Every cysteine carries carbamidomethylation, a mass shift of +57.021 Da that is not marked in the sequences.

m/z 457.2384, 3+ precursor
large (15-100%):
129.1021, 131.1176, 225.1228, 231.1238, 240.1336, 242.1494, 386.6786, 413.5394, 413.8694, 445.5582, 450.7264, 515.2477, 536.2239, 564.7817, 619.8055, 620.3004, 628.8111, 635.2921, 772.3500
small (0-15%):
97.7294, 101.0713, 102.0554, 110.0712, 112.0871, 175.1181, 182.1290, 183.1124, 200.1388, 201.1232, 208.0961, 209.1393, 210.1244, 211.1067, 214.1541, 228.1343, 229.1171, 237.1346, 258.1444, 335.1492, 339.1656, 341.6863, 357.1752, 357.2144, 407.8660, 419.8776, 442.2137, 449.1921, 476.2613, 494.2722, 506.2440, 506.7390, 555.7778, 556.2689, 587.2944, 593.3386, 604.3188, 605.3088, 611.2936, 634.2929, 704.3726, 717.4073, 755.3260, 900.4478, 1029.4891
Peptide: IQVEKHVSNCR, probability 0.99
Modified residues: only the fixed ones; Calculated mass: 1368.6932 Da; Precursor error: +0.1 ppm; Explained intensity: 75%; Protein's organism: Mus musculus; Measured neutral mass: 1368.693 Da; Order taken from the database: none
Fragment annotation: 175.1181: y1 +R; 335.1492: y2 +C; 449.1921: y3 +N; 536.2239: y4 +S; 635.2921: y5 +V; 772.3500: y6 +H; 386.6786: y6(2+); 900.4478: y7 +K; 450.7264: y7(2+); 1029.4891: y8 +E; 515.2477: y8(2+); 564.7817: y9(2+) +V; 628.8111: y10(2+) +Q; 242.1494: b2 +IQ; 755.3260: y6-NH3; 442.2137: y7-NH3(2+); 506.2440: y8-H2O(2+); 506.7390: y8-NH3(2+); 555.7778: y9-H2O(2+); 556.2689: y9-NH3(2+); 619.8055: y10-H2O(2+); 620.3004: y10-NH3(2+); 225.1228: b2-NH3; 717.4073: b6-H2O; 214.1541: a2; 200.1388: internal QV-CO; 201.1232: internal VE-CO; 209.1393: internal HV-CO; 211.1067: internal VE-H2O; 228.1343: internal QV; 229.1171: internal VE; 237.1346: internal HV; 240.1336: internal EK-H2O; 258.1444: internal EK; 339.1656: internal QVE-H2O; 357.1752: internal QVE; 357.2144: internal VEK; 494.2722: internal VEKH; 101.0713: imm Q; 102.0554: imm E; 110.0712: imm H; 112.0871: imm R-NH3

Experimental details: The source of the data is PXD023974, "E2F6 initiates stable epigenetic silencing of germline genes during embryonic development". Taxonomy: Mus musculus. Sample details: strain: E14TG2a embryonic stem cells; material: nuclear extract; genotype: 3xHA-E2F6 expressing; treatment: anti-HA immunoprecipitation. Instrument | Q Exactive Plus.